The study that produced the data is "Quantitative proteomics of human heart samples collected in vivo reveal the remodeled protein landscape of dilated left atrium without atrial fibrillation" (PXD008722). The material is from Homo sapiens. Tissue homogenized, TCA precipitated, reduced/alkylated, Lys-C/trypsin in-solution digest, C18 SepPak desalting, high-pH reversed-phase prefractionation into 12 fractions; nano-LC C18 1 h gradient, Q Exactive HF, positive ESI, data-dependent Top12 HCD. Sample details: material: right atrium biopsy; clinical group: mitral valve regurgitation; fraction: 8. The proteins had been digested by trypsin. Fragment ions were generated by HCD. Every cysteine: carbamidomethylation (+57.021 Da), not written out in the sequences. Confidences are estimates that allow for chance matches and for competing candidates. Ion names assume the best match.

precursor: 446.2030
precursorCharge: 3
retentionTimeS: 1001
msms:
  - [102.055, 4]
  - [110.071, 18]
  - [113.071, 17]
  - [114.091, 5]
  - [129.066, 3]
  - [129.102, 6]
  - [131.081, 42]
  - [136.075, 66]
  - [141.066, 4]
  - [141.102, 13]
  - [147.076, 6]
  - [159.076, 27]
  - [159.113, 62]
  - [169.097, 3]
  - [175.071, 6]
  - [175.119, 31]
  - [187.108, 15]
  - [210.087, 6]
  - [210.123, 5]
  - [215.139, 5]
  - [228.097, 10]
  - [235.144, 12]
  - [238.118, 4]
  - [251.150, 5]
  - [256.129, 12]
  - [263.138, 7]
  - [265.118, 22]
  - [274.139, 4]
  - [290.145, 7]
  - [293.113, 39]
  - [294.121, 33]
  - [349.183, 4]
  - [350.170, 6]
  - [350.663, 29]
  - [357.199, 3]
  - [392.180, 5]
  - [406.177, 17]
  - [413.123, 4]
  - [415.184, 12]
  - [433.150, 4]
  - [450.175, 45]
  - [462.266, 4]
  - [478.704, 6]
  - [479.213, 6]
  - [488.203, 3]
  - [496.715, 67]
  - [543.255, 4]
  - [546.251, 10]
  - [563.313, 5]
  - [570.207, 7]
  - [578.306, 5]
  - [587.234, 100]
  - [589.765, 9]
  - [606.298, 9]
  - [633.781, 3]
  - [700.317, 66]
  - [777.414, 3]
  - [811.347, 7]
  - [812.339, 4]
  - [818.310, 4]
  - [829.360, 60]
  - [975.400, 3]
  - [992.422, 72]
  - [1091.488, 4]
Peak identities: y1 +R 175.12, y2 +D 290.15, y3 +C 450.18, y4 +H 587.23, y4++ 294.12, y5 +I 700.32, y5++ 350.66, y6 +E 829.36, y6++ 415.18, y7 +Y 992.42, y7++ 496.72, y8 +V 1091.49, y8++ 546.25, y9++ +S 589.77, b2 +AS 159.08, y3-NH3 433.15, y4-NH3 570.21, y6-H2O 811.35, y6-NH3 812.34, y6-H2O++ 406.18, y7-NH3 975.40, y7-NH3++ 488.20, b2-H2O 141.07, b3-H2O 228.10, a2 131.08, internal SS-CO 147.08, internal SV-CO 159.11, internal SV-H2O 169.10, internal SS 175.07, internal SV 187.11, internal VY-CO 235.14, internal IH 251.15, internal SSV-H2O 256.13, internal VY 263.14, internal YE-CO 265.12, internal SSV 274.14, internal YE 293.11, internal SVY 350.17, internal VYE 392.18, internal HCD 413.12, internal SVYE 479.21, internal YEIH 543.26, immonium E 102.06, immonium H 110.07, immonium Y 136.08
Leading candidate: ASSVYEIHCDR
P(correct): 0.99
Mods: only the fixed ones
Formula: C55H85N17O20S
Calculated mass: 1335.5877 Da
Share of listed intensity explained: 90%
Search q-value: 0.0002
Precursor neutral mass: 1335.587 Da
Order not shown by the fragments: A1-S2